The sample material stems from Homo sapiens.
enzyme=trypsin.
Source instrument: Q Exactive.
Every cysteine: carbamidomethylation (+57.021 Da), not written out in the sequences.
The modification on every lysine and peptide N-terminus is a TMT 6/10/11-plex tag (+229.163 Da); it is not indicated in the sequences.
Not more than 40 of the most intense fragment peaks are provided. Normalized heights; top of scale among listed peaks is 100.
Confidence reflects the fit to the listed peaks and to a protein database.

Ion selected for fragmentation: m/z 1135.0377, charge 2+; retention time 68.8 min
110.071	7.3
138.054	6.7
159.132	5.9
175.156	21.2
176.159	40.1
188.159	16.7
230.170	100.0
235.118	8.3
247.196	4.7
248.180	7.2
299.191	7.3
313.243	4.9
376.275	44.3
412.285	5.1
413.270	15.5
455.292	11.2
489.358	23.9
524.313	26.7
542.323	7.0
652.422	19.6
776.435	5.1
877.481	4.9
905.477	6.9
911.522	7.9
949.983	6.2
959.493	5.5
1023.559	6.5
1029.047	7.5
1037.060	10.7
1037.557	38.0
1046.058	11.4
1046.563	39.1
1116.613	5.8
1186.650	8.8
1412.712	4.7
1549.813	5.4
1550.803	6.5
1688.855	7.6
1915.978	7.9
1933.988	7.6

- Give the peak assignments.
  110.071 immonium H, 230.170 intact tag, 376.275 y1, 455.292 b2-H3PO4, 489.358 y2, 652.422 y3, 911.522 y5, 1186.650 y8, 1549.813 y11

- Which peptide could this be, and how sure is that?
  S(+79.97)RS(+79.97)PHEAGFCVYLK, 99%

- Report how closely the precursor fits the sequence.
  Theory gives m/z 1135.0357; the error is then +1.7 ppm.